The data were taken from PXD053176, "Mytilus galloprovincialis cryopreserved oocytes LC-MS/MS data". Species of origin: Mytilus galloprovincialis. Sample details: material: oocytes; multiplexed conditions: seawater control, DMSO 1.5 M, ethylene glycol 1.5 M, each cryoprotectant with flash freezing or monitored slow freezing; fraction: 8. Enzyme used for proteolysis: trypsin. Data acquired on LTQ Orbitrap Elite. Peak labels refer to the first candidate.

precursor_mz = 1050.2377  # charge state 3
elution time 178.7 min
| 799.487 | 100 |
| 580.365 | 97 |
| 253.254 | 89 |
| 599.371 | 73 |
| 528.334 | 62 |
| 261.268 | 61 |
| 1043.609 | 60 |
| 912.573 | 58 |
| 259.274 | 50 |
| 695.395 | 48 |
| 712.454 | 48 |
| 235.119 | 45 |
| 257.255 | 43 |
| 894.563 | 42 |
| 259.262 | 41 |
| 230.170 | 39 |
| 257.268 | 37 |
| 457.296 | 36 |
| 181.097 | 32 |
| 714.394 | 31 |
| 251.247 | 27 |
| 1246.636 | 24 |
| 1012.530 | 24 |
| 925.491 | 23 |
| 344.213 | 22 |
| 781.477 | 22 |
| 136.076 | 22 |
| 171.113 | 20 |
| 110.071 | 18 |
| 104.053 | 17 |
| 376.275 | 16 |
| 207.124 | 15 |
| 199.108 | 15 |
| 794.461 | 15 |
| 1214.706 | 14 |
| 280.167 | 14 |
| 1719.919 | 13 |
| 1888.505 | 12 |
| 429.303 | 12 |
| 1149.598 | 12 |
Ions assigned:
mz,ion
376.275,y_1
580.365,y_3
695.395,y_4
794.461,y_5
1012.530,y_7
1149.598,y_8
1246.636,y_9
344.213,b_1
457.296,b_2
528.334,b_3
599.371,b_4
712.454,b_5
799.487,b_6
912.573,b_7
1043.609,b_8
781.477,b_6-H2O
894.563,b_7-H2O
429.303,a_2
171.113,int(IG)
181.097,int(PT-H2O)
199.108,int(PT)
207.124,int(PH-CO)
235.119,int(PH)
104.053,immonium M
110.071,immonium H
136.076,immonium Y
230.170,cleaved tag
Rank 1: (tmt)-NIAALSLMIGYPTVASAPHSMVN(deam)GFK(tmt)
Probability correct: 0.99
Modifications: a TMT 6/10/11-plex tag on the N-terminus, deamidation on N23 and a TMT 6/10/11-plex tag on K26 | Molecular formula: C137[13C]8H232N32[15N]2O39S2 | Theoretical neutral mass: 3147.6866 Da | Explained intensity: 69% | Order taken from the database: I9-A17, S20-M21, G24-F25